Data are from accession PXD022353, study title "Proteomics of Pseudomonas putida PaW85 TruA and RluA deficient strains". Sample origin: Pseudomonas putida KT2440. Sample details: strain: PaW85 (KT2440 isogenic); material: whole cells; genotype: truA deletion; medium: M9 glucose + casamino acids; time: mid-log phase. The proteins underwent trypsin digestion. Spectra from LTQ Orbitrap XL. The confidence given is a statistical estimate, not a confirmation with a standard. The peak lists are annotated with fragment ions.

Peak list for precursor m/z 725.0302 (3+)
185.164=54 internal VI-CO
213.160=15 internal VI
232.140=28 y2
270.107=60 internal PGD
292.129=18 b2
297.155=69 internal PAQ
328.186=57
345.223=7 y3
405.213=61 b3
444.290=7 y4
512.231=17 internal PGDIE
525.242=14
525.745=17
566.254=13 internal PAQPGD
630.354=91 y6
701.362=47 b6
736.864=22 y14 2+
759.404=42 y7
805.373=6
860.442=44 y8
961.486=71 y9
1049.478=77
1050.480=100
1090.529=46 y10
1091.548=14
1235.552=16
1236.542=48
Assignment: QYLPAQPGDIETTEGEVIGR
Conf.: 0.99
Mods: none
Monoisotopic mass: 2172.0699 Da
Error: -0.5 ppm
Matched intensity: 67%
Source protein: tRNA-specific 2-thiouridylase MnmA (mnmA, Q88FR9)
Protein positions: 217-236
Taxon: Pseudomonas putida
Neutral mass: 2172.069 Da
Residues the ladder does not order: Q1-Y2, P4-Q6, P7-I10, G15-E16, G19-R20